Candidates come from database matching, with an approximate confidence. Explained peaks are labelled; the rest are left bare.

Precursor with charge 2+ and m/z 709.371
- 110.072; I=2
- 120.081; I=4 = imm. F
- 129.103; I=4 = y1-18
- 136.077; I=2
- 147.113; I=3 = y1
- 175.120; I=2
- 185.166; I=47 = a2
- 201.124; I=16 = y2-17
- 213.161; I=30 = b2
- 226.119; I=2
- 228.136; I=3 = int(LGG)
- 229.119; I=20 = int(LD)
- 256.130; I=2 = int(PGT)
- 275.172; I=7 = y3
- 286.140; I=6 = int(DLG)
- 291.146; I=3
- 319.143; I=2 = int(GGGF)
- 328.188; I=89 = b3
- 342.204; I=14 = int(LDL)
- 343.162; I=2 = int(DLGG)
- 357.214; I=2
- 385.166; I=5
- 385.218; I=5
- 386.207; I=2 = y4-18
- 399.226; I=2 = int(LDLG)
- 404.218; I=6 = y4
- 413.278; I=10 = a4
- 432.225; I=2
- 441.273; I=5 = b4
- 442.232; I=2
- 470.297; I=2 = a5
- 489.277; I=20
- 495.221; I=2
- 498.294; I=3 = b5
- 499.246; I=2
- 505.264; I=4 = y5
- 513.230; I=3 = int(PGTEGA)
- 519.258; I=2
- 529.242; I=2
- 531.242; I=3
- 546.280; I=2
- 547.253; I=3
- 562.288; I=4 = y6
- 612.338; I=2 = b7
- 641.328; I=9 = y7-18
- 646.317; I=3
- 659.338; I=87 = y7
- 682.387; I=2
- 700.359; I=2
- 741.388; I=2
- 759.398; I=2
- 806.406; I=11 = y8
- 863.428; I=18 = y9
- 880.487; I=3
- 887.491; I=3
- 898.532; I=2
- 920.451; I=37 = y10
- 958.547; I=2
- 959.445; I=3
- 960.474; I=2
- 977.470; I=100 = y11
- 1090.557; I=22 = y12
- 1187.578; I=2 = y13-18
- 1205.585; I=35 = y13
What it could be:
1. VLDLGGGFPGTEGAK, very strong
Modified residues: none
Intensity explained: 87%
From protein: Antizyme inhibitor 2 (AZIN2, Q96A70)
Position in protein: 232-246
Observed mass: 1416.727 Da
Stretches of unproven order: V1-L2, G13-A14

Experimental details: Species: Homo sapiens. Acquired with HCD fragmentation.